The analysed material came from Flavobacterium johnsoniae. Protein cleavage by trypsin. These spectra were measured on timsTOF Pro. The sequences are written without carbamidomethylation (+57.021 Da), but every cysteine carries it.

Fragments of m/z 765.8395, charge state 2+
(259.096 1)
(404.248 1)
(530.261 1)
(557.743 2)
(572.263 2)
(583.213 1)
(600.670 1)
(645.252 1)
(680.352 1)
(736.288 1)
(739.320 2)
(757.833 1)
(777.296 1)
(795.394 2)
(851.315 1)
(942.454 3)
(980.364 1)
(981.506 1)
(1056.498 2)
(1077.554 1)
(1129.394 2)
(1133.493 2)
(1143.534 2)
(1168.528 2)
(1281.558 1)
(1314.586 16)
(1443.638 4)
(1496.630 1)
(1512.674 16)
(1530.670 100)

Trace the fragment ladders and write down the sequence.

The precursor ion (m/z 765.8395, charge 2+) has a neutral mass of 1529.664 Da.

With water plus a proton (19.018) as the starting point, the y ladder from the C-terminus reads:
y 404.248: +385.230 = residues not identified by this step
y 680.352: +276.104 = a gap that fits E + F (order open)
y 795.394: +115.042 = D
y 942.454: +147.060 = F
y 1056.498: +114.044 = N
y 1143.534: +87.036 = S
y 1314.586: +171.052 = a gap that fits G + N (order open)
y 1443.638: +129.052 = E
The last y ion falls 87.03 short of MH+, which corresponds to S

The b ladder begins at 1.007 (a proton) and is read from the N-terminus:
b 736.288: +735.281 = residues not identified by this step
b 851.315: +115.027 = D
b 980.364: +129.049 = E

The complement of y 404.248 lies 147.07 from b 980.364: F

Partial sequence: SE<gap 171.052>SNFDEF<gap 385.230>.

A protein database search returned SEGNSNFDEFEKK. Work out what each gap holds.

GN accounts for the 171.052 gap (calc. 171.064).
EKK accounts for the 385.230 gap (calc. 385.233).
Total: 1529.663 Da calculated, 1529.664 Da from the precursor.

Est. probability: 99%
Explained peaks:
  404.248 y3
  572.263 y9^2
  680.352 y5
  736.288 b7
  795.394 y6
  851.315 b8
  942.454 y7
  980.364 b9
  1056.498 y8
  1143.534 y9
  1314.586 y11
  1443.638 y12
  1530.670 prec